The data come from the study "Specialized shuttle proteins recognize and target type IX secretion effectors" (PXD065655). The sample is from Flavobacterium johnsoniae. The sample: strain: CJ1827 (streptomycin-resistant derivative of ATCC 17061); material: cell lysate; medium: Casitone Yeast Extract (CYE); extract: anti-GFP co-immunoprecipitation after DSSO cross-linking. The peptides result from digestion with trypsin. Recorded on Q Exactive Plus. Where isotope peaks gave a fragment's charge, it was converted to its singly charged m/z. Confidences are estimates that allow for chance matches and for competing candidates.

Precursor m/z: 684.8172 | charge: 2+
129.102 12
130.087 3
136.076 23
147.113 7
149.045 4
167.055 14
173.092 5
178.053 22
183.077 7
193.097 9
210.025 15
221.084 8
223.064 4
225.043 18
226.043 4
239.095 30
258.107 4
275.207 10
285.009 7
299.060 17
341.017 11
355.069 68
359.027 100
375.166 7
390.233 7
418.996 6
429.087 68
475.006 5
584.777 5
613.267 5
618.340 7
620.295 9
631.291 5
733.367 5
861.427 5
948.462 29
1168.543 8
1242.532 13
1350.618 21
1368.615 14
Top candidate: EAGYSQDDIDKK
Confidence in the match: near certain, 99%
Modified residues: none
Molecular formula: C57H89N15O24
Theoretical neutral mass: 1367.6205 Da
Bond coverage: 10 of 11
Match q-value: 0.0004
Protein: cellulase (Fjoh_3868, A5FD37)
Position in protein: 53-64
Protein's organism: Flavobacterium johnsoniae
Measured neutral mass: 1367.620 Da
Residues whose order the peaks leave open: D8-I9
Peak identities:
y1-H2O	129.10
y1-NH3	130.09
Imm-Y	136.08
y1	147.11
a2	173.09
b2-H2O	183.08
b3	258.11
y2	275.21
y3	390.23
y10++	584.78
y5	618.34
y11++	620.30
y6	733.37
y7	861.43
y8	948.46
y10	1168.54
precursor	1368.62